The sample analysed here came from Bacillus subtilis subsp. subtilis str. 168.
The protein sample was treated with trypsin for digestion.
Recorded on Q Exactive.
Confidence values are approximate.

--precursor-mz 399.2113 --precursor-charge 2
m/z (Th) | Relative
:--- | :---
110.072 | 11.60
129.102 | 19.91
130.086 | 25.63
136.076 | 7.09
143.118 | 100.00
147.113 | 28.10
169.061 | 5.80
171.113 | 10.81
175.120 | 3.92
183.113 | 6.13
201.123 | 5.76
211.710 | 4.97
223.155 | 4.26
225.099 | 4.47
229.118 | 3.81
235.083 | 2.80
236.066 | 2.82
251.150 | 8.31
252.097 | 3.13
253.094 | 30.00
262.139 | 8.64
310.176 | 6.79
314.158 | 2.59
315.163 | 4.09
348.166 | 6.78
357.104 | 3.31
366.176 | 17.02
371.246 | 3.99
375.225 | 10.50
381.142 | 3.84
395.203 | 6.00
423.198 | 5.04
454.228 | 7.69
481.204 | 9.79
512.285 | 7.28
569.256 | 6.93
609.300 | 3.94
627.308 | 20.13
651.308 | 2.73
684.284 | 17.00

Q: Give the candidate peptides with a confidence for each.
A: GLDHLDK (secure, 99%)

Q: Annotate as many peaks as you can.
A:
- 110.072: immonium H
- 129.102: y(1)-H2O
- 130.086: y(1)-NH3
- 143.118: a(2)
- 147.113: y(1)
- 171.113: b(2)
- 201.123: internal-LD-CO
- 223.155: internal-HL-CO
- 225.099: internal-DH-CO
- 229.118: internal-LD
- 251.150: internal-HL
- 253.094: internal-DH
- 262.139: y(2)
- 314.158: y(5)^2
- 366.176: internal-LDH
- 375.225: y(3)
- 395.203: a(4)
- 423.198: b(4)
- 481.204: internal-DHLD
- 512.285: y(4)
- 609.300: y(5)-H2O
- 627.308: y(5)
- 651.308: b(6)

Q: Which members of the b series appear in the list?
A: b2, b4 and b6.

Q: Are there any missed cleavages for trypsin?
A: None present.

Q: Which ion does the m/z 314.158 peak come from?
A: What appears at m/z 314.158 is y(5)^2, namely the last 5 residues (DHLDK), charge 2+.